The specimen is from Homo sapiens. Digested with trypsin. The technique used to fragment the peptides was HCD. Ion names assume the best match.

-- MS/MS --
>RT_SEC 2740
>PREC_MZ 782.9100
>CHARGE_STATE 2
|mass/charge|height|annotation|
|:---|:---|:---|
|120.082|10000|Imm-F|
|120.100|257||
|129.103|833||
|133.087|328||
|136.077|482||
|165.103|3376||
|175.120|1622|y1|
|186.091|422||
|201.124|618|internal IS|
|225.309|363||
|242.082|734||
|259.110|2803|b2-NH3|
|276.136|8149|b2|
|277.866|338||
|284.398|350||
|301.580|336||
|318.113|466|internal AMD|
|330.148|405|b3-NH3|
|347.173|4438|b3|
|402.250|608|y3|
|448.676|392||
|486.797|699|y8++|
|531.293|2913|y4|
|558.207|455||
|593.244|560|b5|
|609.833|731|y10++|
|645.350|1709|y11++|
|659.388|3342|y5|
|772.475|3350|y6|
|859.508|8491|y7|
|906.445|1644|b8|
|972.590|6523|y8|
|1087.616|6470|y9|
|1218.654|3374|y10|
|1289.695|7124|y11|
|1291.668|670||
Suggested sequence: FQAMDISLKENLR
ID confidence: probable
Next best: nothing close
Modified residues: none; Formula: C68H113N19O21S; Error: -1.6 ppm; Matched intensity: 89%; Backbone bonds with an ion: 10 of 12; Organism: Homo sapiens; Neutral mass: 1563.805 Da; Order not shown by the fragments: F1-Q2, N11-L12